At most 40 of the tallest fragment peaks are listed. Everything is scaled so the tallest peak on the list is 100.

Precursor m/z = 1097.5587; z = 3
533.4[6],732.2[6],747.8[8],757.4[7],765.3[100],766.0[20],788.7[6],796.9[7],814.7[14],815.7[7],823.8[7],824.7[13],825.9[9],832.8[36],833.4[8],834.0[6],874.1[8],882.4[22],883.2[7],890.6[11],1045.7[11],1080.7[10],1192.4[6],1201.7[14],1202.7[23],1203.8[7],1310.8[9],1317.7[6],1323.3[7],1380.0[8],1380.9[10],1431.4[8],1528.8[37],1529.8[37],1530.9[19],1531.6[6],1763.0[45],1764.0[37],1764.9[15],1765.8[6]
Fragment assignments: 533.4 is y5 | 890.6 is y8 | 1202.7 is y11 | 1317.7 is y12 | 1528.8 is y14 | 765.3 is y14²⁺ | 814.7 is y15²⁺ | 796.9 is b16²⁺ | 832.8 is b17²⁺ | 1763.0 is b18 | 882.4 is b18²⁺ | 1323.3 is b26²⁺ | 1380.0 is b27²⁺ | 1203.8 is y11 iso1 | 1529.8 is y14 iso1 | 1764.0 is b18 iso1
Call: AVDAALGNAHITVNMNAVPNDPQSPFITSGIR
P(correct): 90%
Formula: C142H228N42O46S
Calculated monoisotopic mass: 3289.6514 Da
Precursor mass error: +0.9 ppm
Explained intensity: 64%
Precursor neutral mass: 3289.654 Da
Order not shown by the fragments: A1-N16, P19-N20, P22-S24, P25-F26, T28-R32

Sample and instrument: Organisms in this study: Bathymodiolus thermophilus and Bathymodiolus azoricus. Sample details: material: gill tissue. Enzymatic digestion was performed using trypsin. Fragment masses are of low resolution, good to about 0.5 m/z.